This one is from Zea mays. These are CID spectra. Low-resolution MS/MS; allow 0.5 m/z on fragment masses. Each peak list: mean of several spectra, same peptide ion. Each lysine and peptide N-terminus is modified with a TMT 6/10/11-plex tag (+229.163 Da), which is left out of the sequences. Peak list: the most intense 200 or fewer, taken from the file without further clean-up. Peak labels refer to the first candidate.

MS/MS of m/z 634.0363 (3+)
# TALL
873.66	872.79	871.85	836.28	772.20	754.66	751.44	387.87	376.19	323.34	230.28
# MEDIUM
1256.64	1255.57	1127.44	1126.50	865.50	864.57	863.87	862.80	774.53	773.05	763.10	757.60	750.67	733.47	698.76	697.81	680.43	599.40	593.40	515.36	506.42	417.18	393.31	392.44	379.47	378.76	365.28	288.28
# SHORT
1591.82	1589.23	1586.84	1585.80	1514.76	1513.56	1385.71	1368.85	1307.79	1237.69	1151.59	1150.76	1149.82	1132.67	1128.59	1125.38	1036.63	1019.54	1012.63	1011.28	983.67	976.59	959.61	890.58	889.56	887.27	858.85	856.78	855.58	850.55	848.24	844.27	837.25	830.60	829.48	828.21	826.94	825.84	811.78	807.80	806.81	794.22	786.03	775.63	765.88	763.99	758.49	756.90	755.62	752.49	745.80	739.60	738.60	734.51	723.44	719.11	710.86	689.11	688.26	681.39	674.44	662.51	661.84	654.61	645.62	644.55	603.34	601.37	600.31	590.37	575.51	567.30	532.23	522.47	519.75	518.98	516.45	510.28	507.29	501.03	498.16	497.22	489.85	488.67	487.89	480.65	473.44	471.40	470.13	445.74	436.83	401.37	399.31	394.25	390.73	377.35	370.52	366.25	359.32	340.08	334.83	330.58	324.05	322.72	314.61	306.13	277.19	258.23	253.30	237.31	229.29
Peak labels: 323.34 = y3 2+, 359.32 = y1-NH3, 365.28 = a1, 376.19 = y1, 377.35 = y1 isotope, 387.87 = y4 2+, 393.31 = b1, 394.25 = b1 isotope, 506.42 = b2 or b7 2+, 515.36 = y2-NH3, 516.45 = y2-NH3 isotope, 593.40 = b3, 654.61 = y9 2+, 680.43 = b4, 681.39 = b4 isotope, 697.81 = y10 2+, 733.47 = b5-H2O, 734.51 = b5-H2O isotope, 751.44 = b5, 752.49 = b5 isotope, 754.66 = y11 2+, 763.10 = b11 2+, 774.53 = y4, 775.63 = y4 isotope, 864.57 = b6, 865.50 = b6 isotope, 889.56 = y5, 1036.63 = y6, 1126.50 = b8, 1127.44 = b8 isotope, 1237.69 = b9-H2O, 1255.57 = b9, 1256.64 = b9 isotope, 1307.79 = y9
Top candidate: YLSSALFDELRK [high]
Theoretical neutral mass: 1899.0871 Da; Share of listed intensity explained: 41%; Cleavages seen: 10 of 11; Order taken from the database: L10-R11